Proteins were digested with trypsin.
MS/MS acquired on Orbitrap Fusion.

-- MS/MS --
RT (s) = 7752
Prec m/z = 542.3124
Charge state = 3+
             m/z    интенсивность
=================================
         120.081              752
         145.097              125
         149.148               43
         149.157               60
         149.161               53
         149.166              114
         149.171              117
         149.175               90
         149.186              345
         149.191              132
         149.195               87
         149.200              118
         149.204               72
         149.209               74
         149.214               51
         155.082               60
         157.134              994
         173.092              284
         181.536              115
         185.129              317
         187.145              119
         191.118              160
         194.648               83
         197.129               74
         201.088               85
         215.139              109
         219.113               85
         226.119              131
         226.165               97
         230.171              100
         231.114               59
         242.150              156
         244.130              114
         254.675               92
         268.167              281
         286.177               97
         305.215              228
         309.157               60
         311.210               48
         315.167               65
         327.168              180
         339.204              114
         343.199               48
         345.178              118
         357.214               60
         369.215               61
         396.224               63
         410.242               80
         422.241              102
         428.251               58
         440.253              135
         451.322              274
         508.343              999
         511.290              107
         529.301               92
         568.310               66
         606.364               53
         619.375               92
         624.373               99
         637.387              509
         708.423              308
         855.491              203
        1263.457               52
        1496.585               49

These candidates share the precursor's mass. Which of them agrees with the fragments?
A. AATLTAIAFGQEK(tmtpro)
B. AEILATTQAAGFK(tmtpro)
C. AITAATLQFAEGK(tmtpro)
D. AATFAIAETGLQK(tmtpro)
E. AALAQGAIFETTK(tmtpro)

Answer: C (AITAATLQFAEGK(tmtpro)). Matching the b and y ions to the spectrum gives 6 for A, 3 for B, 12 for C, 3 for D and 2 for E.

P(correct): 99%
Peak assignments: 120.081 F immonium; 145.097 int(TA-CO); 155.082 int(TA-H2O); 157.134 a2; 173.092 int(TA); 185.129 b2; 187.145 int(IT-CO); 191.118 int(FA-CO); 197.129 int(IT-H2O); 201.088 int(AE); 215.139 int(IT); 219.113 int(FA); 226.119 int(TAA-H2O); 226.165 y1^2+; 242.150 int(LQ); 244.130 int(TAA); 254.675 y2^2+; 268.167 b3-H2O; 286.177 b3; 305.215 tag ion; 339.204 b4-H2O; 343.199 int(TLQ); 345.178 int(TAAT); 357.214 b4; 410.242 b5-H2O; 428.251 b5; 451.322 y1; 508.343 y2; 511.290 b6-H2O; 529.301 b6; 619.375 y3-H2O; 624.373 b7-H2O; 637.387 y3; 708.423 y4; 855.491 y5